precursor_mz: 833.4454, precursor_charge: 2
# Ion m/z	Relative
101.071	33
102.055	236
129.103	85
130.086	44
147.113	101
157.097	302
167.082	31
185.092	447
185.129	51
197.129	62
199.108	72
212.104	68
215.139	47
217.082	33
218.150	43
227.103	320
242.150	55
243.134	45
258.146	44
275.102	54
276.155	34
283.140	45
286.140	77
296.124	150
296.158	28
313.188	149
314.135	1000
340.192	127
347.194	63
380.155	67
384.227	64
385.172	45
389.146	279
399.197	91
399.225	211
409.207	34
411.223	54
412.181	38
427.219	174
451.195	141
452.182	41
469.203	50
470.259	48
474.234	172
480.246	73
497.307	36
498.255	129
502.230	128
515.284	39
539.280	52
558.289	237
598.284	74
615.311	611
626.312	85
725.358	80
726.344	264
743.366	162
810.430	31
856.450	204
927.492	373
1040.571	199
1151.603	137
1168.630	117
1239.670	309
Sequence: SPEIAQLAIQGPNAEK (firm, 99%)
Modified residues: none; Formula: C72H120N20O25; Calculated monoisotopic mass: 1664.8733 Da; Share of listed intensity explained: 83%; Stretches of unproven order: S1-P2, P12-N13
Fragment assignments: Q immonium = 101.071; E immonium = 102.055; y1-H2O = 129.103; y1-NH3 = 130.086; y1 = 147.113; a2 = 157.097; b2-H2O = 167.082; b2 = 185.092; internal IA = 185.129; internal PE-CO = 199.108; internal PN = 212.104; internal EI-CO = 215.139; internal PE = 227.103; internal QL = 242.150; internal EI = 243.134; y2-H2O = 258.146; y2 = 276.155; internal QGP = 283.140; a3 = 286.140; b3-H2O = 296.124; internal IAQ = 313.188; b3 = 314.135; y3 = 347.194; internal AQLA = 384.227; a4 = 399.225; b4-H2O = 409.207; internal PEIA = 411.223; internal PNAE = 412.181; b4 = 427.219; a5 = 470.259; b5-H2O = 480.246; b5 = 498.255; internal PEIAQ = 539.280; y5 = 558.289; y6-NH3 = 598.284; y6 = 615.311; b6 = 626.312; y7-H2O = 725.358; y7-NH3 = 726.344; y7 = 743.366; b8 = 810.430; y8 = 856.450; y9 = 927.492; y10 = 1040.571; y11-NH3 = 1151.603; y11 = 1168.630; y12 = 1239.670

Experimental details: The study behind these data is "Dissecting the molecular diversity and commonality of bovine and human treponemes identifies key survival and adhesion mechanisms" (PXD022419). The sample: organism: Treponema pedis; material: cell pellet. Enzymatic digestion was performed using trypsin. Instrument = Q Exactive.